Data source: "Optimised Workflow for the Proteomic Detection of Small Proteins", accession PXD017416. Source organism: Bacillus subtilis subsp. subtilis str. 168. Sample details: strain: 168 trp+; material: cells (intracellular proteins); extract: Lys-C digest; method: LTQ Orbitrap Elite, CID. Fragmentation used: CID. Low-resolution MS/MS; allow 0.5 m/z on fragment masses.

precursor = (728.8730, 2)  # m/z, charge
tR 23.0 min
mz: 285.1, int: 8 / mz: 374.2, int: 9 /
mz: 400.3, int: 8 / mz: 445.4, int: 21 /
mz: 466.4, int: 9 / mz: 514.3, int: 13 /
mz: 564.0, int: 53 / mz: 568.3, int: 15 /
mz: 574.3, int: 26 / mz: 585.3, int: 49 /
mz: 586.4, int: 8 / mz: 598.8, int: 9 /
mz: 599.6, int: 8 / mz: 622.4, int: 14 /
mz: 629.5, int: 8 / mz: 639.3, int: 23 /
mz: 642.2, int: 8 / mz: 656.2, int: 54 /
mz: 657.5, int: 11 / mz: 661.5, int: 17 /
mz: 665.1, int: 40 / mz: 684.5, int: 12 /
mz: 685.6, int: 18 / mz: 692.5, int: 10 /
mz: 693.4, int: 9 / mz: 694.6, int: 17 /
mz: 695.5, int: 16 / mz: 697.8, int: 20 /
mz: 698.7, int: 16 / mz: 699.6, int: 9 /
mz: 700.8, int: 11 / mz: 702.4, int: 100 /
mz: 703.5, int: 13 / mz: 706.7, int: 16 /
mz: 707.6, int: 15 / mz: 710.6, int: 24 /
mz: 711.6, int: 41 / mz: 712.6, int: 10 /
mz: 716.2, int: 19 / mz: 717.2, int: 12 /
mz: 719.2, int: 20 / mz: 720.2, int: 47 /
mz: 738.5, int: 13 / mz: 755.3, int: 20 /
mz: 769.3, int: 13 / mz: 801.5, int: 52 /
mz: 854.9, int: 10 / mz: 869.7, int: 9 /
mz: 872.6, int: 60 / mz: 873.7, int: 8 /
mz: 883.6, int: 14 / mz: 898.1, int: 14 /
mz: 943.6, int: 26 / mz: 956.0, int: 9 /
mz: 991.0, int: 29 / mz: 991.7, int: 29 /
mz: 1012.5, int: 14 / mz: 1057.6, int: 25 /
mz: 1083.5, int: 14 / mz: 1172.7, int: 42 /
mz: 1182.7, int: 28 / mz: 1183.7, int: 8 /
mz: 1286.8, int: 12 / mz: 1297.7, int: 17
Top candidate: (+57.02)-LNDNAAVQEAVQK [80%]
Fragment ions:
m/z 285.1: b2
m/z 374.2: y3
m/z 400.3: b3
m/z 445.4: y4
m/z 514.3: b4
m/z 568.3: b5-NH3
m/z 574.3: y5
m/z 585.3: b5
m/z 586.4: b5 isotope
m/z 639.3: b6-NH3
m/z 656.2: b6
m/z 684.5: y6-H2O
m/z 702.4: y6
m/z 703.5: y6 isotope
m/z 720.2: precursor-H2O++
m/z 738.5: b7-NH3
m/z 755.3: b7
m/z 801.5: y7
m/z 872.6: y8
m/z 873.7: y8 isotope
m/z 883.6: b8
m/z 943.6: y9
m/z 1012.5: b9
m/z 1057.6: y10
m/z 1083.5: b10
m/z 1172.7: y11
m/z 1182.7: b11
m/z 1183.7: b11 isotope
m/z 1286.8: y12